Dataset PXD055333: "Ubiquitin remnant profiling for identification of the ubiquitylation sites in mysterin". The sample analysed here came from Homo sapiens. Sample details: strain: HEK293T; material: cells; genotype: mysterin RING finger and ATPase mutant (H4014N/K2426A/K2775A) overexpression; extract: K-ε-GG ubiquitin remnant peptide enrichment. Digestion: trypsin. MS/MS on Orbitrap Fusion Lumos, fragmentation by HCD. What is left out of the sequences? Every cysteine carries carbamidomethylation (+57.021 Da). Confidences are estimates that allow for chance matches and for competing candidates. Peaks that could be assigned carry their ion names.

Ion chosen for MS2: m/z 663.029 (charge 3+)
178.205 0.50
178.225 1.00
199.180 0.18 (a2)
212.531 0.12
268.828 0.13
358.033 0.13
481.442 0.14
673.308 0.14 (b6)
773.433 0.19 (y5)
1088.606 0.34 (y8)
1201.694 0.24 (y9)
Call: ILDDDTIITTLENLK(gg)R (confidence 90%)
PTMs: a diglycine remnant of ubiquitin on K15 | Elemental formula: C85H147N23O31 | Calculated mass: 1986.0633 Da | Cleavages seen: 4 of 15 | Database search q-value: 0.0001 | Protein: Cytoplasmic dynein 1 heavy chain 1 (DYNC1H1, Q14204) | Residues: 3760-3775 | Measured neutral mass: 1986.065 Da | Residues the ladder does not order: I1-T6, T9-L11, E12-R16